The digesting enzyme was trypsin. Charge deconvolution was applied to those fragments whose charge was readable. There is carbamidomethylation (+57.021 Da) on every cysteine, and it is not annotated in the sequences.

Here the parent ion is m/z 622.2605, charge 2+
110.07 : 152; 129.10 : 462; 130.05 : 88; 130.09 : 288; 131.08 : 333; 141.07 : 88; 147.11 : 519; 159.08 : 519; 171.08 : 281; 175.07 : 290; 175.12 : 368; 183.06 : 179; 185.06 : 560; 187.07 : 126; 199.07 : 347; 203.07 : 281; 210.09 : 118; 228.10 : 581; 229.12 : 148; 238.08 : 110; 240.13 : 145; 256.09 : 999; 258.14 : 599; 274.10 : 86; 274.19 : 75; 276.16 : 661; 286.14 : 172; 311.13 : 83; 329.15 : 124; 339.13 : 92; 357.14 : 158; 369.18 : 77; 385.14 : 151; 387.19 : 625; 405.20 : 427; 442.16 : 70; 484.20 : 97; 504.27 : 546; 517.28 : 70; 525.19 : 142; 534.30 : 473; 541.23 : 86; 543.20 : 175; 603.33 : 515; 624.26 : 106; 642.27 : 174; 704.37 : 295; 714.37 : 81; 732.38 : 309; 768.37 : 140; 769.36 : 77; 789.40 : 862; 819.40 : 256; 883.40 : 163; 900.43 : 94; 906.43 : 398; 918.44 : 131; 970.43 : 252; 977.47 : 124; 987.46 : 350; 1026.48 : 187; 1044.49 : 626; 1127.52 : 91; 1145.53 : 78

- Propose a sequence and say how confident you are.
  DSASDM[Oxidation]SPYVR (90%)

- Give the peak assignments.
  175.12 = y1 | 274.19 = y2 | 534.30 = y4 | 768.37 = y6 | 883.40 = y7 | 970.43 = y8 | 203.07 = b2 | 274.10 = b3 | 517.28 = y4-NH3 | 704.37 = y6-CH4SO | 819.40 = y7-CH4SO | 906.43 = y8-CH4SO | 977.47 = y9-CH4SO | 185.06 = b2-H2O | 256.09 = b3-H2O | 175.07 = a2

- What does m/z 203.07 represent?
  It is b2 at m/z 203.07: the first 2 residues (DS), charge 1+.